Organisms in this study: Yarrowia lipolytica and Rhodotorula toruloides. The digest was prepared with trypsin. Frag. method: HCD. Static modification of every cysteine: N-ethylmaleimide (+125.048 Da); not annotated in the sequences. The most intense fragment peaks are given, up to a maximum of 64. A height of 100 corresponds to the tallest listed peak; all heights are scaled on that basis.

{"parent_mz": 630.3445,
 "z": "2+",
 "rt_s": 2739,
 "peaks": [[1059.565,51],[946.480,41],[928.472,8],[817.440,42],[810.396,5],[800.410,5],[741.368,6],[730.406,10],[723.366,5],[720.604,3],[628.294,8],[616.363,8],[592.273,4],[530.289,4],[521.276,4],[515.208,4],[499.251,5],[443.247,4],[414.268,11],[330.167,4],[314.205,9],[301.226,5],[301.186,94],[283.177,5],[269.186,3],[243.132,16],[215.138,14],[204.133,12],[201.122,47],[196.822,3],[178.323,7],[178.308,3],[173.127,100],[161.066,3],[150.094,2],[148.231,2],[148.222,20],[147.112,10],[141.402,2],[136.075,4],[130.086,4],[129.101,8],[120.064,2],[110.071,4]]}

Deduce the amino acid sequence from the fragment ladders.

A neutral mass of 1258.674 Da follows from the precursor at m/z 630.3445 with charge 2+.

From a start of water plus a proton (19.018), the y ions read from the C-terminal end:
y1 147.112: +128.094 = K
y2 204.133: +57.021 = G
y3 301.186: +97.053 = P
y4 414.268: +113.082 = L/I
y6 616.363: +202.095 = possibly A + M, or T + T (order not shown)
y7 730.406: +114.043 = N
y8 817.440: +87.034 = S
y9 946.480: +129.040 = E
y10 1059.565: +113.085 = L/I
From the final y ion to the whole peptide (MH+): 200.12 = possibly L/I + S, or T + V (order not shown)

Series: b; read from: N-terminus; start: a proton (1.007):
b2 201.122: +200.115 = possibly L/I + S, or T + V (order not shown)
b3 314.205: +113.083 = L/I
b4 443.247: +129.042 = E

Sequence with mass gaps: [200.115]LESN[202.095]LPGK. L is written for L/I.

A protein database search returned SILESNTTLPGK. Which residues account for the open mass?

200.115: SI, 200.116 by calculation
202.095: TT, 202.095 by calculation
Total: 1258.677 Da calculated, 1258.674 Da from the precursor.

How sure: 99%
Annotation: 129.101 is y(1)-H2O+, 130.086 is y(1)-NH3+, 147.112 is y(1)+, 173.127 is a(2)+, 201.122 is b(2)+, 204.133 is y(2)+, 215.138 is int TL, 243.132 is int LE, 283.177 is y(3)-H2O+, 301.186 is y(3)+, 314.205 is b(3)+, 330.167 is int LES, 414.268 is y(4)+, 443.247 is b(4)+, 521.276 is y(10)-H2O++, 616.363 is y(6)+, 730.406 is y(7)+, 800.410 is y(8)-NH3+, 817.440 is y(8)+, 928.472 is y(9)-H2O+, 946.480 is y(9)+, 1059.565 is y(10)+